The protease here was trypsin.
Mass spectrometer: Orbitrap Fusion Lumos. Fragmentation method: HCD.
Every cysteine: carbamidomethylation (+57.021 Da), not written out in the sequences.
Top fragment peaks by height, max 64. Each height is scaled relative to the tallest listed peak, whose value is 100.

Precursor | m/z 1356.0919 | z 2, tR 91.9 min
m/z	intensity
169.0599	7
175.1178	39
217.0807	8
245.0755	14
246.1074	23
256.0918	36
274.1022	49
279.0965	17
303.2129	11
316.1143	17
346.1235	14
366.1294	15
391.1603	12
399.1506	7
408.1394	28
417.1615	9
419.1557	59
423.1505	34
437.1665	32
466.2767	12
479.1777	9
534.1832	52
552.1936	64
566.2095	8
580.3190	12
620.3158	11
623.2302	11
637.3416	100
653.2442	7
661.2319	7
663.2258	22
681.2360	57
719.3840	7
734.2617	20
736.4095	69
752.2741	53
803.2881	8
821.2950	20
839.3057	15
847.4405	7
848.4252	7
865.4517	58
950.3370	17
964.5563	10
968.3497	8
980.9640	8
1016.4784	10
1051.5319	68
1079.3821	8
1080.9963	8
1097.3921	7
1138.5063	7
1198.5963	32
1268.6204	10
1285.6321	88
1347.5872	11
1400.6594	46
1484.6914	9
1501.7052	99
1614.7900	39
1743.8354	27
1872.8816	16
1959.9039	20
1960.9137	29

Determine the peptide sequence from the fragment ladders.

The neutral mass is 2710.169 Da for the 2+ precursor at m/z 1356.0919.

Series: y; read from: C-terminus; start: water plus a proton (19.018):
y1 175.1178: +156.1000 = R
y2 303.2129: +128.0951 = K
y3 466.2767: +163.0638 = Y
y4 580.3190: +114.0423 = N
y5 637.3416: +57.0226 = G
y6 736.4095: +99.0679 = V
y7 865.4517: +129.0422 = E
y8 1051.5319: +186.0802 = W
y9 1198.5963: +147.0644 = F
y10 1285.6321: +87.0358 = S
y11 1400.6594: +115.0273 = D
y12 1501.7052: +101.0458 = T
y13 1614.7900: +113.0848 = L/I
y14 1743.8354: +129.0454 = E
y15 1872.8816: +129.0462 = E
y16 1959.9039: +87.0223 = S
MH+ minus the last y ion: 751.27 = an unresolved gap

b series, N-terminal end first, starting from the mass of a proton (1.007):
b 274.1022: +273.0949 = maybe C(+57.02) + L/I, or S + W; order not shown
b 437.1665: +163.0643 = Y
b 552.1936: +115.0271 = D
b 681.2360: +129.0424 = E
b 752.2741: +71.0381 = A
b 839.3057: +87.0316 = S
b 968.3497: +129.0440 = E
b 1097.3921: +129.0424 = E

Partial sequence: [273.0949 Da]YDEASEELTDSFWEVGNYKR. L stands for leucine or isoleucine, which have the same mass.

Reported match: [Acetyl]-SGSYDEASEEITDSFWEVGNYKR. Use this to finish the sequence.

[Acetyl]-SGS weighs 273.096, for the gap of 273.0949.
Total: 2710.167 Da calculated, 2710.169 Da from the precursor.

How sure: firm
What each peak is: b2-H2O (169.06) | y1 (175.12) | internal SE (217.08) | internal DE (245.08) | a3 (246.11) | b3-H2O (256.09) | b3 (274.10) | internal YD (279.10) | y2 (303.21) | internal DEA (316.11) | internal SEE (346.12) | internal SYD (366.13) | internal YDE (408.14) | internal EASE (417.16) | b4-H2O (419.16) | internal GSYD (423.15) | b4 (437.17) | y3 (466.28) | internal YDEA (479.18) | b5-H2O (534.18) | b5 (552.19) | y4 (580.32) | y5-NH3 (620.32) | y5 (637.34) | a6 (653.24) | b6-H2O (663.23) | b6 (681.24) | y6-NH3 (719.38) | b7-H2O (734.26) | y6 (736.41) | b7 (752.27) | b8-H2O (821.30) | b8 (839.31) | y7-H2O (847.44) | y7-NH3 (848.43) | y7 (865.45) | b9-H2O (950.34) | b9 (968.35) | y8 (1051.53) | b10-H2O (1079.38) | b10 (1097.39) | y9 (1198.60) | y10 (1285.63) | p-NH3²⁺ (1347.59) | y11 (1400.66) | y12-NH3 (1484.69) | y12 (1501.71) | y13 (1614.79) | y14 (1743.84) | y15 (1872.88) | y16 (1959.90) | y16 isotope (1960.91)